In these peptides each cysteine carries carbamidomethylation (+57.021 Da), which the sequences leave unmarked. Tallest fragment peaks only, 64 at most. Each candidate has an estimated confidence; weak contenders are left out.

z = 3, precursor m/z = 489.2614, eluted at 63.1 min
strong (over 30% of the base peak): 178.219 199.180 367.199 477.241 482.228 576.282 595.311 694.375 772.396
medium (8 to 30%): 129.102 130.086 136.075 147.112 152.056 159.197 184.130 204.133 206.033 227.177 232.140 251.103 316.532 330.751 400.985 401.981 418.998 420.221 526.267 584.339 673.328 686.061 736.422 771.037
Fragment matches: y(1) +K 147.112 | y(2) +G 204.133 | y(3) +Y 367.199 | y(4) +D 482.228 | y(5) +I 595.311 | y(6) +V 694.375 | b(4) 576.282 | b(5) +P 673.328 | b(6) +V 772.396 | y(1)-H2O 129.102 | y(1)-NH3 130.086 | Imm-Y 136.075
Possible peptides:
1) K[+114.0429]EFGPVVIDYGK (firm)
Monoisotopic mass: 1464.7613 Da
Share of listed intensity explained: 46%
Backbone bonds with an ion: 8 of 11
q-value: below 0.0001
Organism: Homo sapiens
Observed mass: 1464.762 Da

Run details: Organism: Homo sapiens. Proteolysis was carried out with trypsin. Instrument: Orbitrap Fusion Lumos (fragmentation by HCD).